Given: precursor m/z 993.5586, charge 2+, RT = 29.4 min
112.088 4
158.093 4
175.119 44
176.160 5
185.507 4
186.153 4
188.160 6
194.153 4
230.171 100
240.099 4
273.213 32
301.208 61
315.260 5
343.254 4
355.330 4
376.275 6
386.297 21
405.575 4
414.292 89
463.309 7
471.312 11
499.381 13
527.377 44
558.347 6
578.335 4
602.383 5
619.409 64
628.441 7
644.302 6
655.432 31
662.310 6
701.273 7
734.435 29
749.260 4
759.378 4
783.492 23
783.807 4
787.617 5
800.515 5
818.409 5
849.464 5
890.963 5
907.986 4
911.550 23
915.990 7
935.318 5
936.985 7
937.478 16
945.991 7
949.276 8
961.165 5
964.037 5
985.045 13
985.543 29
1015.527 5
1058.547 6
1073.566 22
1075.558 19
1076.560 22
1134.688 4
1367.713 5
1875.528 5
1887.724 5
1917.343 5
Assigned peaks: 175.119 (y1), 619.409 (y3), 734.435 (y4), 849.464 (y5), 1075.558 (y7), 301.208 (b1), 414.292 (b2), 527.377 (b3), 655.432 (b4), 783.492 (b5), 911.550 (b6), 1367.713 (b10), 158.093 (y1-NH3), 602.383 (y3-NH3), 273.213 (a1), 386.297 (a2), 499.381 (a3), 985.045 (precursor-NH3++), 112.088 (imm(R-NH3)), 230.171 (intact tag), 985.543 (precursor-NH3++ iso1), 1076.560 (y7 iso1)
Candidates:
* (tmt)-ALLQQQPEDDSK(tmt)R (confidence 99%)
Monoisotopic mass: 1985.0947 Da | Mass error: +4.0 ppm | Bond coverage: 10 of 12 | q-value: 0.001 | From protein: Signal recognition particle subunit SRP68 (Srp68, Q8BMA6) | Position in protein: 404-416 | Stretches of unproven order: P7-E8, S11-K12

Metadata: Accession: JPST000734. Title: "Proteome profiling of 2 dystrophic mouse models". Species: Mus musculus. The sample: strain: C57BL/6 background; material: tibialis anterior muscle; health: mixed: healthy and Duchenne muscular dystrophy models; time: 16 weeks of age; multiplexed genotypes: wild type, mdx, mdx52 (3 mice each); fraction: IEF fraction 56. Digestion protease: trypsin. Spectra were acquired by HCD fragmentation; the instrument was Q Exactive.